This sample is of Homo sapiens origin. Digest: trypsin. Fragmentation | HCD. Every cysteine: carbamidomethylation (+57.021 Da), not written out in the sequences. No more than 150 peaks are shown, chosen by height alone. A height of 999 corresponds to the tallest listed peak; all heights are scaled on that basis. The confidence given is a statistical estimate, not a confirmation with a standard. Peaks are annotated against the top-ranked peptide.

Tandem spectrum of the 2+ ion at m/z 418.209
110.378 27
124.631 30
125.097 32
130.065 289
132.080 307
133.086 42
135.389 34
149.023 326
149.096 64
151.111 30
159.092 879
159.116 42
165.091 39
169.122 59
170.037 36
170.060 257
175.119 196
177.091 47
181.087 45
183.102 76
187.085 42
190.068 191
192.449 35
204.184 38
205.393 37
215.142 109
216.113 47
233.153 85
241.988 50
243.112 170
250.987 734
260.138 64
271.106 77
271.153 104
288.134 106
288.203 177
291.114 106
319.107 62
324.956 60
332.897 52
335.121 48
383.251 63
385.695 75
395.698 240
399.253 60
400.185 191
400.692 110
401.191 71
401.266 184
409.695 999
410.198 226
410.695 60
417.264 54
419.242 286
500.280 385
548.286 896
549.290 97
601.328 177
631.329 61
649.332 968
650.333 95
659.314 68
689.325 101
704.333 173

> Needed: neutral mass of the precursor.
834.403 Da, obtained as 2 × (m/z − 1.00728).

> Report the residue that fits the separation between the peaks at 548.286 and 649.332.
Gap: 101.046 | Match: threonine (T) | Residue mass: 101.048

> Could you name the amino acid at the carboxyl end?
Arginine (R).

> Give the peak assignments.
- immonium W, 159.09
- y1, 175.12
- a2, 260.14
- b2, 288.13
- y2, 288.20
- p-NH3^2, 409.70
- p-NH3^2 M+1, 410.20
- y4, 548.29
- y4 M+1, 549.29
- y5, 649.33
- y5 M+1, 650.33

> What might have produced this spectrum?
WTEMIR, 85%

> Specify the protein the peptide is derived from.
C-Jun-amino-terminal kinase-interacting protein 3 (MAPK8IP3, Q9UPT6), residues 551 to 556 (shared; other genes: 1).

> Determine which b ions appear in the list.
b2.